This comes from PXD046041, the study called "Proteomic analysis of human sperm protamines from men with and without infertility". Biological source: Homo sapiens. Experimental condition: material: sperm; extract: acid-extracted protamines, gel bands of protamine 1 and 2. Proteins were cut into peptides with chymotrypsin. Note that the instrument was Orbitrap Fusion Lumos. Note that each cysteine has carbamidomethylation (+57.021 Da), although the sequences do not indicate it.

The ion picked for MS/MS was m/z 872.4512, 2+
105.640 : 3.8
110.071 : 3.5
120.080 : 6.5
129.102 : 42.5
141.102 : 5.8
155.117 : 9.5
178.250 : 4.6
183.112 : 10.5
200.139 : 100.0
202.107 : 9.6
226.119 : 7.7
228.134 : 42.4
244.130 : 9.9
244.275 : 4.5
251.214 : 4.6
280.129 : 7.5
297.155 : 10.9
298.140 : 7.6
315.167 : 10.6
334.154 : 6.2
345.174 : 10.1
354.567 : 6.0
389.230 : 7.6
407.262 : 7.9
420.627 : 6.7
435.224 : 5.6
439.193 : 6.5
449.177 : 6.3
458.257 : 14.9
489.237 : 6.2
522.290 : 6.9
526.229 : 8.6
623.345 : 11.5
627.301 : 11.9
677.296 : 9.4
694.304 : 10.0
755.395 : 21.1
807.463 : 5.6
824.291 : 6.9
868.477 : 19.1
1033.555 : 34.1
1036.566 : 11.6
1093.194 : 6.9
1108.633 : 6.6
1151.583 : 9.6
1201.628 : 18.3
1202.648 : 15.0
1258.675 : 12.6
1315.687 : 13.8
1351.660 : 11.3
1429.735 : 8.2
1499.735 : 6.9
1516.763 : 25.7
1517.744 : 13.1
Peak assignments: {"407.262": "y3", "522.290": "y4", "623.345": "y5", "807.463": "y7", "1033.555": "y9", "1201.628": "y11", "1258.675": "y12", "1315.687": "y13", "1429.735": "y14", "1516.763": "y15", "228.134": "b2", "315.167": "b3", "1499.735": "y15-NH3", "297.155": "b3-H2O", "298.140": "b3-NH3", "526.229": "b6-NH3", "694.304": "b8-NH3", "200.139": "a2", "226.119": "int GPA", "244.130": "int DK", "345.174": "int TDK", "458.257": "int ITDK", "627.301": "int PEAITD", "120.080": "F immonium"}
Assignment: NISNGGPAPEAITDKIF (99%)
Formula: C77H122N20O26
Calculated monoisotopic mass: 1742.8839 Da
Precursor error: +2.3 ppm
Bond coverage: 10 of 16
From protein: Phosphoglucomutase-1 (PGM1, P36871)
Position in protein: 132-148
Protein's organism: Homo sapiens
Neutral mass: 1742.888 Da